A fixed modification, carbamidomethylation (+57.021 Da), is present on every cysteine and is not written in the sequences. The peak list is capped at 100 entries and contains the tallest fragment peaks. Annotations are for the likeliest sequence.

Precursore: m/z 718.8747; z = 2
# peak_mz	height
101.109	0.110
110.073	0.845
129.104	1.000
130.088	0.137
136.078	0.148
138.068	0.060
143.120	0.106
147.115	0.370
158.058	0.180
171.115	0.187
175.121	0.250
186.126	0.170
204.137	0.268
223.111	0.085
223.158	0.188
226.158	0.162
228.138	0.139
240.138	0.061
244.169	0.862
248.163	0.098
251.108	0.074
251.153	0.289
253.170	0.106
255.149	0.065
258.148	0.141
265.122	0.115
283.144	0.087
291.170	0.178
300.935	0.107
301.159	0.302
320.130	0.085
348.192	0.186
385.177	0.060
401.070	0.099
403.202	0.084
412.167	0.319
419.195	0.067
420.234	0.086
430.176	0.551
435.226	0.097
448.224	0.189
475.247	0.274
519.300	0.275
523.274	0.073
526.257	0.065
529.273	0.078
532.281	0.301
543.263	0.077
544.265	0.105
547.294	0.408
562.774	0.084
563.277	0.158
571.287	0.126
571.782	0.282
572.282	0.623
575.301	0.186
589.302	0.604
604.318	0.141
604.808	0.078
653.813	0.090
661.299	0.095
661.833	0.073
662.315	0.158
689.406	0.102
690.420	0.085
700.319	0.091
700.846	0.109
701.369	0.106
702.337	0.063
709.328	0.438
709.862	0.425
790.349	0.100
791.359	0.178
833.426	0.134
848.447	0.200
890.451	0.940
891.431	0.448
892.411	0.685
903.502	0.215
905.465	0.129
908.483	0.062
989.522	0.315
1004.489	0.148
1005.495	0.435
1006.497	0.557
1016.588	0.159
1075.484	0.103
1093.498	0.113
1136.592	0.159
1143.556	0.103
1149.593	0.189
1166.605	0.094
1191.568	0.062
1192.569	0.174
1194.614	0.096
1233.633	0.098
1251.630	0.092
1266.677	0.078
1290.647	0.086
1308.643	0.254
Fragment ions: {"y1 +K": 147.12, "y2 +G": 204.14, "y3 +S": 291.17, "y4 +G": 348.19, "y5 +S": 435.23, "y6 +P": 532.28, "y7 +G": 589.30, "y9 +IM": 833.43, "y10 +G": 890.45, "y11 +V": 989.52, "y12 +F": 1136.59, "y13 +D": 1251.63, "y14 +G": 1308.64, "b2 +KG": 186.13, "b3 +D": 301.16, "b4 +F": 448.22, "b5 +V": 547.29, "b6 +G": 604.32, "b8 +IM": 848.45, "b9 +G": 905.47, "y1-H2O": 129.10, "y1-NH3": 130.09, "y7-H2O": 571.29, "y8-H2O": 702.34, "b3-H2O": 283.14, "a1": 101.11, "a5": 519.30, "p-H2O(2+)": 709.86, "internal GDF": 320.13, "internal GDFV": 419.20}
Peptide call: KGDFVGIMGPSGSGK (prob. 0.99)
PTMs: none | Calculated monoisotopic mass: 1435.7129 Da | Error: +15.2 ppm | Cleavages seen: 13 of 14 | Residues whose order the peaks leave open: I7-M8
Likely interfering peptide: EYHLTEADWNR, 2+, precursor 717.34. Ions: y1 175.12, b3 430.18, y3 475.25, b4 543.26, y8 1004.49

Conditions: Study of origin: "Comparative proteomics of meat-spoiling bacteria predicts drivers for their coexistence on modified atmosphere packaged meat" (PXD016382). Sample conditions: material: bacterial cells; medium: meat simulation medium; time: exponential growth phase. Proteolytic enzyme: trypsin. Fragment spectra were generated by HCD and measured on Q Exactive HF-X.